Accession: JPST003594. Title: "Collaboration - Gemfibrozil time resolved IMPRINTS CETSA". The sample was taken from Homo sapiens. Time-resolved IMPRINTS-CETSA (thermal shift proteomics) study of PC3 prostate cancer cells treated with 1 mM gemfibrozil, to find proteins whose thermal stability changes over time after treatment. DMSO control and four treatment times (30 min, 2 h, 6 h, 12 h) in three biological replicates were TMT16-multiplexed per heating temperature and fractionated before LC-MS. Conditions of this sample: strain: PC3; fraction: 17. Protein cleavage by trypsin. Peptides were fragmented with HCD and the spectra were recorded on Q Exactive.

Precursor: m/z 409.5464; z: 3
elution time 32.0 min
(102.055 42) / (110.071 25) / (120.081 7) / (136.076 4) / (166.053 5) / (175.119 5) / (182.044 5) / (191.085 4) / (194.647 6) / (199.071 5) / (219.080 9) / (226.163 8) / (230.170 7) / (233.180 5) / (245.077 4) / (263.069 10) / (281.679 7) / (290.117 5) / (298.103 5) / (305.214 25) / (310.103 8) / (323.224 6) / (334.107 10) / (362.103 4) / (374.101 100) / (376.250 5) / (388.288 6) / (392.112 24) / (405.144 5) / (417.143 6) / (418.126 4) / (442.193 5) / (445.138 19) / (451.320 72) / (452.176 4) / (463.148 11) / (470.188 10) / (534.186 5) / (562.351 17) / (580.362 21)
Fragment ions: 451.320: y1 +K[TMTpro], 226.163: y1^2+, 580.362: y2 +E, 245.077: b2 +ED, 392.112: b3 +M[Oxidation], 463.148: b4 +A, 534.186: b5 +A, 562.351: y2-18, 281.679: y2-18^2+, 374.101: b3-18, 445.138: b4-18, 470.188: b5-64, 102.055: a1, 191.085: int M[Oxidation]A-28, 219.080: int M[Oxidation]A, 263.069: int DM[Oxidation], 290.117: int M[Oxidation]AA, 334.107: int DM[Oxidation]A, 405.144: int DM[Oxidation]AA, 305.214: tag ion
Best candidate: EDM[Oxidation]AALEK[TMTpro]
Confidence in the match: very strong, 99%
Modified residues: oxidation on M3 and a TMTpro tag on K8
Elemental formula: C45[13C]7H88N10[15N]2O19S
Calculated monoisotopic mass: 1225.6185 Da
Error: -0.9 ppm
Share of listed intensity explained: 76%
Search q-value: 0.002